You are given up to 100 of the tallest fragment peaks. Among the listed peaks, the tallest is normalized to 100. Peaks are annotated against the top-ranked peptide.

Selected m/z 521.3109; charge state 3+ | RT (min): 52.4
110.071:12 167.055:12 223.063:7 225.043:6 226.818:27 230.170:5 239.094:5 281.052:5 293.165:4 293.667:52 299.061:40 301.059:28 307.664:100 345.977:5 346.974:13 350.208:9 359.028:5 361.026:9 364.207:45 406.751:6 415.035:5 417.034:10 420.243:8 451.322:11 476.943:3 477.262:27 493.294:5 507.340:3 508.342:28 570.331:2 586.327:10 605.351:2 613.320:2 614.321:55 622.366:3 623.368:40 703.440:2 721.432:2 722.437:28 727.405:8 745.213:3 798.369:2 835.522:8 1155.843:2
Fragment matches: {"y1": 451.322, "y2": 508.342, "y3": 623.368, "y4": 722.437, "y5": 835.522, "b1": 420.243, "b2": 477.262, "b3": 614.321, "b3^2+": 307.664, "b4": 727.405, "b4^2+": 364.207, "a3": 586.327, "imm(H)": 110.071}
Leading candidate: (tmtpro)-DGHLIVN(deam)GK(tmtpro)
Confidence: 0.99
Chemical formula: C57[13C]14H118N14[15N]4O20 | Calculated mass: 1560.9121 Da | Explained intensity: 57% | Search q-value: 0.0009 | Residues the ladder does not order: none

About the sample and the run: Proteins were proteolysed with trypsin. What were the spectra measured on? Orbitrap Fusion Lumos.